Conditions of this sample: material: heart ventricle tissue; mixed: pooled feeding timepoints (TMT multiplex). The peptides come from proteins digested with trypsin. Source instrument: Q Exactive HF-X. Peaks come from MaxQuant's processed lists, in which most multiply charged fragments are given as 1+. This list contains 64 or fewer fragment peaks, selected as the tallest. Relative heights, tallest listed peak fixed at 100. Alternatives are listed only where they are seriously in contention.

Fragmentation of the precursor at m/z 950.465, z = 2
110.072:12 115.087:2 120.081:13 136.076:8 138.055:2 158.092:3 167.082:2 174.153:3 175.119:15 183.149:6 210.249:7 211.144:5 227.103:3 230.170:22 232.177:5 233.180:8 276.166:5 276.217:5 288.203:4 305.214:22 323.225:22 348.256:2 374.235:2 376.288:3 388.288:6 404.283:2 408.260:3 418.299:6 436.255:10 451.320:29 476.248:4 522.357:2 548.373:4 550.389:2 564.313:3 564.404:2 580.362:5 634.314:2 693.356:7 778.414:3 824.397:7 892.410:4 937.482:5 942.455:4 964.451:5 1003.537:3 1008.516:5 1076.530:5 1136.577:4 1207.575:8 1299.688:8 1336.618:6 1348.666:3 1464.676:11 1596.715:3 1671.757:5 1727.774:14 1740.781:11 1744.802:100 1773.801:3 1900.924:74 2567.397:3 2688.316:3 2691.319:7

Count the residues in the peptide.
Residues: 13.

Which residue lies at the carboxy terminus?
Arginine [R].

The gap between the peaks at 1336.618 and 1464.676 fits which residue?
The match is glutamine (Q): gap 128.058, residue mass 128.059.

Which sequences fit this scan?
[TMTpro]-MQEMIAQMQAQMR
Assignment confidence: 99%

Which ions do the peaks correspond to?
* 305.214 = cleaved tag
* 175.119 = y1
* 1464.676 = y12
* 436.255 = b1
* 1207.575 = y10
* 824.397 = b4
* 693.356 = b3
* 1336.618 = y11
* 937.482 = b5
* 1076.530 = y9
* 1008.516 = b6
* 1136.577 = b7
* 892.410 = y7
* 408.260 = a1
* 158.092 = y1-NH3
* 564.313 = b2

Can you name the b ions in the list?
b1, b2, b3, b4, b5, b6 and b7.

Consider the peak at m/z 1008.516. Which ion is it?
Peak m/z 1008.516 -> b6: the first 6 residues (MQEMIA), charge 1+.

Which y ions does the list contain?
y1, y7, y9, y10, y11 and y12.